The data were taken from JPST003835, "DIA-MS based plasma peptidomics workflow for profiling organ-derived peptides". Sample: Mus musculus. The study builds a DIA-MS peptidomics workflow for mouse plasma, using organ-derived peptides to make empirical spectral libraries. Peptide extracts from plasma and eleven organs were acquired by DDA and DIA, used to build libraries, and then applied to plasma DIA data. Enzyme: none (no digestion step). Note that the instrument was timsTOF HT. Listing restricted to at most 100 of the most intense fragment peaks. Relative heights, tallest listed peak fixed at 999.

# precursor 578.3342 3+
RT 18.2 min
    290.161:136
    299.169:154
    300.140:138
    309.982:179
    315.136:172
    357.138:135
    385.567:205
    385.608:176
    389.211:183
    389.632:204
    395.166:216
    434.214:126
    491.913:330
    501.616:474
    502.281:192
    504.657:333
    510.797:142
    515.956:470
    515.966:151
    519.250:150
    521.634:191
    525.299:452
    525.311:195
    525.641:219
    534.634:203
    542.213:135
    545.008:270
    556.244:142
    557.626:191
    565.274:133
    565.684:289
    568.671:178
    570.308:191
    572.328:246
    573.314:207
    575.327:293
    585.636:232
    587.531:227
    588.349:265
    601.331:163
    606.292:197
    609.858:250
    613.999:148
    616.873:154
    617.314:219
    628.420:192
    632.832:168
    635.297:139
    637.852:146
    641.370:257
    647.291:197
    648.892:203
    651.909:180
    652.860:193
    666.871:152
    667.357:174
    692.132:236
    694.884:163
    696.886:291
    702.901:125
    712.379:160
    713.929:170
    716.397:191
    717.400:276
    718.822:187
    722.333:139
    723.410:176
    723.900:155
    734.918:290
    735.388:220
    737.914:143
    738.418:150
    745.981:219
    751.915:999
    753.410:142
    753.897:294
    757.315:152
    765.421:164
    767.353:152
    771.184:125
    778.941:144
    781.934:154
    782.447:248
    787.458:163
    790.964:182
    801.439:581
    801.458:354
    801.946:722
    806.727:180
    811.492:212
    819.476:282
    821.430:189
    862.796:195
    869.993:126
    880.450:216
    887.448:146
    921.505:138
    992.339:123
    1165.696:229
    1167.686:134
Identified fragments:
751.915  b14++
801.946  b15++ 13C
801.439  b15++
572.328  parent-H2O+++
648.892  y12++
521.634  y14+++
723.410  b13++
694.884  b12++
781.934  y14++
290.161  b3-H2O
565.274  b5
Best match: GIHEQVQKARLQGGVL (90%)
Elemental formula: C75H129N25O22
Monoisotopic mass: 1731.9744 Da
Cleavages seen: 7 of 15
Protein: Lysosomal acid phosphatase (Acp2, P24638)
Location: 245-260
Organism: Mus musculus
Precursor neutral mass: 1731.981 Da
Stretches of unproven order: G1-I2, H3-E4, V6-Q12